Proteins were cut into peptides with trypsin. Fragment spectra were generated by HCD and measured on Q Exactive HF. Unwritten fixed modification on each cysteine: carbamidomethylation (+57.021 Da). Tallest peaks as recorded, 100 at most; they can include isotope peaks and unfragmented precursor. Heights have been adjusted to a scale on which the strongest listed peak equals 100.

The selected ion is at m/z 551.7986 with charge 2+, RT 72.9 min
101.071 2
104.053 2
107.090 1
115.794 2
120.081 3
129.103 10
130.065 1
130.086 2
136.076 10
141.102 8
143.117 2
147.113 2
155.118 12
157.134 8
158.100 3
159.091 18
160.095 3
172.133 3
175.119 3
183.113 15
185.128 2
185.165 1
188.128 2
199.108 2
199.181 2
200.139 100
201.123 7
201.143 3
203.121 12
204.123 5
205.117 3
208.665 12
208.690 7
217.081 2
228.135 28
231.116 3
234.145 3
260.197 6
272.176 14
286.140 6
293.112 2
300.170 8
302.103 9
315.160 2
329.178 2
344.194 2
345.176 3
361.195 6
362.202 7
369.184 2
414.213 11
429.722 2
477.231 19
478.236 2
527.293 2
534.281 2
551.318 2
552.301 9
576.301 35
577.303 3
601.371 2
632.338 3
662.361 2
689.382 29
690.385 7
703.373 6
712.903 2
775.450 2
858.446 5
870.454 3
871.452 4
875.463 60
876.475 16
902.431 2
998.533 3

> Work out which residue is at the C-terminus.
Lysine, K.

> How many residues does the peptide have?
9 amino acid residues.

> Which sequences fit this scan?
* NIWIVDQSK, probability 99%

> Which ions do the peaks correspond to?
200.139 [a2+]; 875.463 [y7+]; 576.301 [y5+]; 689.382 [y6+]; 228.135 [b2+]; 477.231 [y4+]; 159.091 [imm. W]; 272.176 [internal IW-CO]; 414.213 [b3+]; 129.103 [y1-H2O+]; 300.170 [internal IW]; 690.385 [y6+ 13C]; 362.202 [y3+]; 160.095 [imm. W 13C]; 234.145 [y2+]; 201.143 [a2+ 13C]; 345.176 [y3-NH3+]; 577.303 [y5+ 13C]; 478.236 [y4+ 13C]; 101.071 [imm. Q]; 429.722 [y7-NH3++]; 344.194 [y3-H2O+]; 147.113 [y1+]; 130.086 [y1-NH3+]; 527.293 [b4+]

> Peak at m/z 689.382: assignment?
The signal at m/z 689.382 corresponds to y6+, namely the last 6 residues (IVDQSK), charge 1+.